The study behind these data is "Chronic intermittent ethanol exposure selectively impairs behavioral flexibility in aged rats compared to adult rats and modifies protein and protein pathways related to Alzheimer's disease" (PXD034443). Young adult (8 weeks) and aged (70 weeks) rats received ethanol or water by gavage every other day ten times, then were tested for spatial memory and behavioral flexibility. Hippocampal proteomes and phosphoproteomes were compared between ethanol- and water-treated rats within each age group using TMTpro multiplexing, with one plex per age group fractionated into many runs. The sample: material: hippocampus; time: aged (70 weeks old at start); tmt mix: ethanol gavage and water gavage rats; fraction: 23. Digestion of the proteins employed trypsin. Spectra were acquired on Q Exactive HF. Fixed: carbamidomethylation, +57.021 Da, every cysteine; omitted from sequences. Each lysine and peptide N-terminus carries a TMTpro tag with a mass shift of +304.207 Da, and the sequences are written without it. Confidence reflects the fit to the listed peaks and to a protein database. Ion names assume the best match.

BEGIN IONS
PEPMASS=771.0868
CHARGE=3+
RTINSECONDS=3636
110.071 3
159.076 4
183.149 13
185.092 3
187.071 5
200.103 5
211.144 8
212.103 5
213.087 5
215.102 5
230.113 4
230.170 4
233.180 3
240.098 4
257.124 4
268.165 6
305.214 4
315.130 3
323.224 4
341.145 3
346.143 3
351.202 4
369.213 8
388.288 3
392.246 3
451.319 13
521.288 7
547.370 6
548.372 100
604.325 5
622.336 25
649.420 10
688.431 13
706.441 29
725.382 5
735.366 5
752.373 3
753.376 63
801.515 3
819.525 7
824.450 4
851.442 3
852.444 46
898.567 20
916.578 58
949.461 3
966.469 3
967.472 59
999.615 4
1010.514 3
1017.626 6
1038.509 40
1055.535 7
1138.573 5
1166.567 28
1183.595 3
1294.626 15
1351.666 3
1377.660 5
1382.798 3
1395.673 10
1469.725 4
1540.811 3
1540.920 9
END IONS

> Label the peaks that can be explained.
159.076 → int(GT)
183.149 → int(PL-CO)
187.071 → int(N(deam)A)
200.103 → int(AQ)
211.144 → int(PL)
212.103 → int(QT-H2O)
215.102 → int(VN(deam))
230.113 → int(QT)
257.124 → int(QQ)
268.165 → int(PLG)
305.214 → whole tag
315.130 → int(N(deam)AQ)
346.143 → int(MVN(deam))
369.213 → int(TPLG)
392.246 → b1
451.319 → y1
521.288 → b2
548.372 → y2
604.325 → b3-H2O
622.336 → b3
649.420 → y3
688.431 → y4-H2O
706.441 → y4
725.382 → a4
735.366 → b4-H2O
753.376 → b4
801.515 → y5-H2O
819.525 → y5
824.450 → a5
852.444 → b5
898.567 → y6-H2O
916.578 → y6
949.461 → b6-H2O
967.472 → b6
999.615 → y7-H2O
1010.514 → a7
1017.626 → y7
1038.509 → b7
1138.573 → a8
1166.567 → b8
1294.626 → b9
1377.660 → b10-H2O
1395.673 → b10

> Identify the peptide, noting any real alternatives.
SETMVN(deam)AQQTPLGTPK
Confidence: 99%

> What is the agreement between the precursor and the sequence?
The m/z calculates to 771.0868, so the error is 0.0 ppm.

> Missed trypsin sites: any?
No.